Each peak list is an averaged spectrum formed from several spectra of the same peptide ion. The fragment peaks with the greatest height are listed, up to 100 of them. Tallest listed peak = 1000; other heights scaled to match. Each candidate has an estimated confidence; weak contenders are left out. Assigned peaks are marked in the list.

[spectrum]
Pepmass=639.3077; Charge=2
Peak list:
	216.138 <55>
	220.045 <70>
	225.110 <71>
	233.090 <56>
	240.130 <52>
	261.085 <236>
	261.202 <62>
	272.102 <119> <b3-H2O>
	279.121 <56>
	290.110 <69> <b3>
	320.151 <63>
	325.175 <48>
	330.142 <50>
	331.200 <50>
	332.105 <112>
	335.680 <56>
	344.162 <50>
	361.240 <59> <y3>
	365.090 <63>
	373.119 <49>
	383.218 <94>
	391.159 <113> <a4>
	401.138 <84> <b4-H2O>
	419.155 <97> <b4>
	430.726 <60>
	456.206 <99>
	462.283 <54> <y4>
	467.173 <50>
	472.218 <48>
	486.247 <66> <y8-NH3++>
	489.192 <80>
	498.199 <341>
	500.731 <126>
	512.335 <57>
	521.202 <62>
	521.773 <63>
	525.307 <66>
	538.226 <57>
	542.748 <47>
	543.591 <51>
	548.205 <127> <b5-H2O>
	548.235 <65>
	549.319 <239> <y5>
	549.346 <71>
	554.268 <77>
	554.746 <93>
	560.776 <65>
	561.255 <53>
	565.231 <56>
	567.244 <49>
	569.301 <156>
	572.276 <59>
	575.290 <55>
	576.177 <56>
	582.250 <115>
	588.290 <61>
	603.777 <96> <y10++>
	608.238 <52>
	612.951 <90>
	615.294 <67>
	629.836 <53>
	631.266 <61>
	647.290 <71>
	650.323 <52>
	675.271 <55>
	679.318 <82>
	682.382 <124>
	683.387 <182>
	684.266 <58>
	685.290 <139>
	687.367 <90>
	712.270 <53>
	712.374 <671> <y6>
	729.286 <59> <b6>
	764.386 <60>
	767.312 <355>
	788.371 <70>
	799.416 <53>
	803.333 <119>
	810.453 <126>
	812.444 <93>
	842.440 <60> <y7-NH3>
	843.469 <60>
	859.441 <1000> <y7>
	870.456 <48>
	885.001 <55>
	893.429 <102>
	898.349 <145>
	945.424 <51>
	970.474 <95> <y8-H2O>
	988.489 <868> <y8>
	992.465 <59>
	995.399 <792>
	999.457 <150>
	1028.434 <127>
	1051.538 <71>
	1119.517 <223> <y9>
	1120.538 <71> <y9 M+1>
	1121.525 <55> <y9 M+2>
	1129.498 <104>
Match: ASMEFYSTTLK 99%
Modified residues: none; Monoisotopic mass: 1276.6009 Da; Explained intensity: 36%; Cleavages seen: 8 of 10; Order taken from the database: T9-K11

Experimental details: Sample: Zea mays. Fragmentation method: CID.